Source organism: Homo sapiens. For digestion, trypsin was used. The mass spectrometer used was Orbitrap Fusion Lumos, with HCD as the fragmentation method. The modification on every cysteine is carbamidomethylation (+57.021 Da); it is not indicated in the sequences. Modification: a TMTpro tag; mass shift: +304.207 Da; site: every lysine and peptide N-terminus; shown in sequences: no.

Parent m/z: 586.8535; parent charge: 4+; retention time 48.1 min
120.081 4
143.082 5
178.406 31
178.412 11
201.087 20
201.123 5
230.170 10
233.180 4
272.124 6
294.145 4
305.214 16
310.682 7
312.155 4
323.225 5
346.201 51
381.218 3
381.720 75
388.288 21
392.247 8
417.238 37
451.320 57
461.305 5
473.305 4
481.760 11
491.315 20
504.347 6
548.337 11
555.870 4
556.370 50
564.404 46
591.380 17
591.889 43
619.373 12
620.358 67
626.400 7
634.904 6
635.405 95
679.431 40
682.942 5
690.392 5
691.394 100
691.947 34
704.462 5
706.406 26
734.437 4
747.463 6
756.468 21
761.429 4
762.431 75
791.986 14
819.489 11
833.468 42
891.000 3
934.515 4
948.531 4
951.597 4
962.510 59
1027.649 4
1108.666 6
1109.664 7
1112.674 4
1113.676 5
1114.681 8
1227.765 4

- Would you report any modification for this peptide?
  No modifications to list.

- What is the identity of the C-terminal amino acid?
  K, lysine.

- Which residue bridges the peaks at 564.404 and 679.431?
  The gap amounts to 115.027; the matching residue is aspartate (D) at residue mass 115.027.

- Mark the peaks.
  451.320 (y1 +K), 564.404 (y2 +L), 679.431 (y3 +D), 556.370 (y4^2 +K), 591.889 (y5^2 +A), 635.405 (y6^2 +S), 691.947 (y7^2 +L), 756.468 (y8^2 +E), 791.986 (y9^2 +A), 392.247 (b1 +S), 491.315 (b2 +V), 620.358 (b3 +E), 691.394 (b4 +A), 762.431 (b5 +A), 833.468 (b6 +A), 962.510 (b7 +E), 891.000 (b12^2), 626.400 (y6-18^2), 682.942 (y7-18^2), 747.463 (y8-18^2), 473.305 (b2-18), 734.437 (a5), 934.515 (a7), 143.082 (internal AA), 201.087 (internal EA), 201.123 (internal LS), 272.124 (internal EAA), 504.347 (internal AK), 548.337 (internal KD), 591.380 (internal SAK), 619.373 (internal AKD), 704.462 (internal LSAK), 706.406 (internal SAKD), 305.214 (tag ion)

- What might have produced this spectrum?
  SVEAAAELSAKDLK
Certainty: 99%

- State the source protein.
  Parathymosin (PTMS, P20962), residues 5 to 18.

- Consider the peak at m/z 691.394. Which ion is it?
  Assignment for m/z 691.394: b4, i.e. the first 4 residues (SVEA), charge 1+.